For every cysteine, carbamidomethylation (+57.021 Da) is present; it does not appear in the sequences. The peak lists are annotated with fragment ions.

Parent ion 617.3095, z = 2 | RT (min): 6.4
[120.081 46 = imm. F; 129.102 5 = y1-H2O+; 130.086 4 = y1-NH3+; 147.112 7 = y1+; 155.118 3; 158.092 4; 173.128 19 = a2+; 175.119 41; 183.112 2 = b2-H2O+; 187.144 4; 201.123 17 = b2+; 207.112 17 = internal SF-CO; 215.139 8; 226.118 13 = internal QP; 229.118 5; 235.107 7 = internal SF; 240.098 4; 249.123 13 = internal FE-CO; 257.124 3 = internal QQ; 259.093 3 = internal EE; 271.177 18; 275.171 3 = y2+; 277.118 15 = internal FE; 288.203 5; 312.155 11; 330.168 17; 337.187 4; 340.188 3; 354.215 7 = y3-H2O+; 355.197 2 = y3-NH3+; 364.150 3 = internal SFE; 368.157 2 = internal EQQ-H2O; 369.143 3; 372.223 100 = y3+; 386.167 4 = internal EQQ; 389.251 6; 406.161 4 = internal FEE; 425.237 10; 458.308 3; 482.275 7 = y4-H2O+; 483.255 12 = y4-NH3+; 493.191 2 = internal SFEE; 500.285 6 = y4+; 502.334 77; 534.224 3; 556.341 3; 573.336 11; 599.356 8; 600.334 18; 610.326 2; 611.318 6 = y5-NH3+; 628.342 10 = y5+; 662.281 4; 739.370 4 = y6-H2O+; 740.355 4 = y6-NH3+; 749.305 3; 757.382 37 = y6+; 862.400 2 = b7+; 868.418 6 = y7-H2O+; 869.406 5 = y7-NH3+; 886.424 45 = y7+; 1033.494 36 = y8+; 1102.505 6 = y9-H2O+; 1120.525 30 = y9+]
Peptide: LSFEEQQPQK, probability 99%
Theoretical neutral mass: 1232.6037 Da; Precursor mass error: +0.6 ppm; Matched intensity: 65%; Backbone bonds with an ion: 9 of 9; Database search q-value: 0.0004; Residues the ladder does not order: none

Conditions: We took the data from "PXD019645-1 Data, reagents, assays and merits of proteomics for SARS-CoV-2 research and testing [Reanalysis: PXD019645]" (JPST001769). The peptides come from proteins digested with trypsin. The peptides were measured on Orbitrap Fusion Lumos.